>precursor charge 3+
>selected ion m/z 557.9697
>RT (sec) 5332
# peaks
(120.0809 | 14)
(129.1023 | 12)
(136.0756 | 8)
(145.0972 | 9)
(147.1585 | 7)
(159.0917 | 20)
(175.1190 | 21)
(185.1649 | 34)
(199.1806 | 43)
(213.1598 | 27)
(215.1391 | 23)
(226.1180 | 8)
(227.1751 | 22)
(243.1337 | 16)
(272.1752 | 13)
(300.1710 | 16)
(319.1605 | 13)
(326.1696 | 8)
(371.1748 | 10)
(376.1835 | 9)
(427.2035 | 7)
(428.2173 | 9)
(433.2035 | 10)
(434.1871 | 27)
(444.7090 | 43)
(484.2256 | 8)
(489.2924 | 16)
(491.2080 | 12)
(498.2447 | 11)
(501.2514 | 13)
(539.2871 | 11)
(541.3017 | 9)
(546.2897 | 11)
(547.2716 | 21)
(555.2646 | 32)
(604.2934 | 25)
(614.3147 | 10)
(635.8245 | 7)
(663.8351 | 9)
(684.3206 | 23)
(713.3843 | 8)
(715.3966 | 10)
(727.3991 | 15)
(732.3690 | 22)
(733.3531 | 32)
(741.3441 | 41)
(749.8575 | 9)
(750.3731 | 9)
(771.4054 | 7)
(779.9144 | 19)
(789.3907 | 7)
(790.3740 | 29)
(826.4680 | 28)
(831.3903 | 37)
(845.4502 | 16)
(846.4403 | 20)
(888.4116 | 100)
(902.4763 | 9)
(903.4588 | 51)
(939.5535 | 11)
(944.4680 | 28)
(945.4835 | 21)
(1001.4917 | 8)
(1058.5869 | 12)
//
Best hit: IEEGK[Carboxymethyl]LVIWINGDK
Probability correct: 25%
Runners-up: none found
Matched peaks: y3 = 319.1605 | y4 = 433.2035 | y5 = 546.2897 | y6 = 732.3690 | y7 = 845.4502 | y12^2 = 715.3966 | y13^2 = 779.9144 | b2 = 243.1337 | y1-18 = 129.1023 | y13-17^2 = 771.4054 | a2 = 215.1391 | W immonium = 159.0917

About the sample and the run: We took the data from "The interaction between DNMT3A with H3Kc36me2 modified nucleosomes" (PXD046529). The sample under study is from Homo sapiens. DNMT3A1(1-427):H3Kc36me2 nucleosome complex cross-linked with EDC/sulfo-NHS, high-MW SDS-PAGE bands excised, trypsin digested, StageTip desalted; EASY-Spray 50 cm C18 nanoLC, Orbitrap Fusion Lumos, DDA, HCD, high/high acquisition. Conditions of this sample: material: recombinant DNMT3A1 (1-427) in complex with H3Kc36me2 nucleosomes; treatment: EDC/sulfo-NHS cross-linking; extract: gel bands above DNMT3A1 1-427, tryptic digest. enzyme=trypsin. What were the spectra measured on? Orbitrap Fusion Lumos.